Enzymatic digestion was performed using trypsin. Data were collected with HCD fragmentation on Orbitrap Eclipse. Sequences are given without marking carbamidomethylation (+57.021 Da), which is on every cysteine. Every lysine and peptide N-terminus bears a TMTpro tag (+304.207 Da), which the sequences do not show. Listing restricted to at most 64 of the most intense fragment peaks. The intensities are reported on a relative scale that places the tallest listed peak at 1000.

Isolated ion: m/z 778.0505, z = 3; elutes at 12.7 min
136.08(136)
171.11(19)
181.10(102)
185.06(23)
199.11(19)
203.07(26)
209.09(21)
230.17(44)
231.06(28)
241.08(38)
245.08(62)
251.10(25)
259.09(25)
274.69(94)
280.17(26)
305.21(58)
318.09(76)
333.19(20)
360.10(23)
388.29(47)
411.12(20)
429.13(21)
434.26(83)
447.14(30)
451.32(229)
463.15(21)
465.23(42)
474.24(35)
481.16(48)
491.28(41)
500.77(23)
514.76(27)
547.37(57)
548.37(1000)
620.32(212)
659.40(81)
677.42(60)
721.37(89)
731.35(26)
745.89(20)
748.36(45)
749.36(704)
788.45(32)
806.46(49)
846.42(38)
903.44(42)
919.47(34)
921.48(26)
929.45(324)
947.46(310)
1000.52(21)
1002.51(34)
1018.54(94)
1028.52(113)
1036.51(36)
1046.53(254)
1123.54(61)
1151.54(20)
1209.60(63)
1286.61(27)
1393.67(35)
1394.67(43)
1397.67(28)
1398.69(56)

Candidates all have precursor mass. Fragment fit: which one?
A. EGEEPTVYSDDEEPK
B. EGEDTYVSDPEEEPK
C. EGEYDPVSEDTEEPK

Option A: EGEEPTVYSDDEEPK.

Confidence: near certain, 99%
Fragment matches:
ion	m/z
y(1) +K	451.32
y(2) +P	548.37
y(2)²⁺	274.69
y(3) +E	677.42
y(4) +E	806.46
y(5) +D	921.48
y(6) +D	1036.51
y(7) +S	1123.54
y(8) +Y	1286.61
b(1) +E	434.26
b(2) +G	491.28
b(3) +E	620.32
b(4) +E	749.36
b(5) +P	846.42
b(6) +T	947.46
b(7) +V	1046.53
b(8) +Y	1209.60
y(3)-H2O	659.40
y(4)-H2O	788.45
b(4)-H2O	731.35
b(6)-H2O	929.45
b(7)-H2O	1028.52
a(4)	721.37
a(6)	919.47
a(7)	1018.54
PT-CO internal	171.11
PT-H2O internal	181.10
SD-H2O internal	185.06
PT internal	199.11
SD internal	203.07
DD internal	231.06
EE-H2O internal	241.08
DE internal	245.08
YS internal	251.10
EE internal	259.09
SDD internal	318.09
DDE internal	360.10
SDDE internal	447.14
YSDD internal	481.16
immonium Y	136.08
cleaved tag	305.21